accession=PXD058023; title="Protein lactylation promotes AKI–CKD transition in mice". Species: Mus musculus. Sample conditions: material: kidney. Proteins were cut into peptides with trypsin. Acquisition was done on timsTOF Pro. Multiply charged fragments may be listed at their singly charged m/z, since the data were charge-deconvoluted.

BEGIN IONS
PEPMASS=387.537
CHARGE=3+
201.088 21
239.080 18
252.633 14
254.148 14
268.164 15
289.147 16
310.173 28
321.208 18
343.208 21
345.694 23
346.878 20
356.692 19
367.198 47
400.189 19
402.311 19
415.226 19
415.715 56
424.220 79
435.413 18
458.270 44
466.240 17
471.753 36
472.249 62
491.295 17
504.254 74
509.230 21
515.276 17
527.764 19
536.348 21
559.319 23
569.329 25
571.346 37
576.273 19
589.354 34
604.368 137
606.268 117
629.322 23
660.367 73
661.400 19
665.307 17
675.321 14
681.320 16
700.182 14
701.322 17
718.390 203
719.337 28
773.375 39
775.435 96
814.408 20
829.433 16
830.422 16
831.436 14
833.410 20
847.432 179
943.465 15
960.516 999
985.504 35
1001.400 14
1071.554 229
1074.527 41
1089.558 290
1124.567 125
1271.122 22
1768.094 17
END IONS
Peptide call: AELEK[hydroxyisobutyryl]HGYK (prob. 90%)
Intensity explained: 60% | Organism: Mus musculus | Precursor neutral mass: 1159.589 Da | Residues whose order the peaks leave open: Y8-K9
Peak assignments:
mz,ion
310.173,y2
367.198,y3
504.254,y4
252.633,y4²⁺
718.390,y5
847.432,y6
424.220,y6²⁺
960.516,y7
1089.558,y8
201.088,b2
471.753,y7-H2O²⁺
472.249,y7-NH3²⁺
1071.554,y8-H2O
833.410,b7-H2O